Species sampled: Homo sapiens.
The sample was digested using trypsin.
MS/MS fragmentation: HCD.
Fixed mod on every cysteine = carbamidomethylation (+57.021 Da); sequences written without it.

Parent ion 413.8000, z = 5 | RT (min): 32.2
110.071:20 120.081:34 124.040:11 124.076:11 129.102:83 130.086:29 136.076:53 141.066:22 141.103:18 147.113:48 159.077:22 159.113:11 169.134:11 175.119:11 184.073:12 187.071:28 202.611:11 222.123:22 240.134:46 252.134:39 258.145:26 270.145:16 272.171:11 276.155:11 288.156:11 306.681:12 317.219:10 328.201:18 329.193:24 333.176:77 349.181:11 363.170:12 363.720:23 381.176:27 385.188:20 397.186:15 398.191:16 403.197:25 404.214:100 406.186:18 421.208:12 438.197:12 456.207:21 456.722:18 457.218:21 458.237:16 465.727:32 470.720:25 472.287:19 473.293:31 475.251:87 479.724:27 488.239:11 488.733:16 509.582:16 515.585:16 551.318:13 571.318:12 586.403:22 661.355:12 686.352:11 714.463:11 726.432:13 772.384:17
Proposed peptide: EKYPSHSFIGEESVAAGEK
Confidence in the match: probable
Formula: C91H137N23O32
Calculated monoisotopic mass: 2063.9800 Da
Error: -7.9 ppm
Explained intensity: 54%
Bonds covered: 9 of 18
From protein: Inositol monophosphatase 1 (IMPA1, P29218)
Residues: 60-78
Measured neutral mass: 2063.964 Da
Residues the ladder does not order: E1-K2, P4-F8, I9-E12, S13-V14
Ions assigned:
immonium H	110.071
immonium F	120.081
y1-18	129.102
y1-17	130.086
immonium Y	136.076
y1	147.113
int(GE-28)	159.077
int(GE)	187.071
y4(2+)	202.611
b2-18	240.134
b2	258.145
y2	276.155
y3	333.176
b6-17(2+)	363.170
b3-18	403.197
y4	404.214
b7-18(2+)	406.186
b3	421.208
y5	475.251
b8-18(2+)	479.724
b8(2+)	488.733
y7	661.355
y8-18	772.384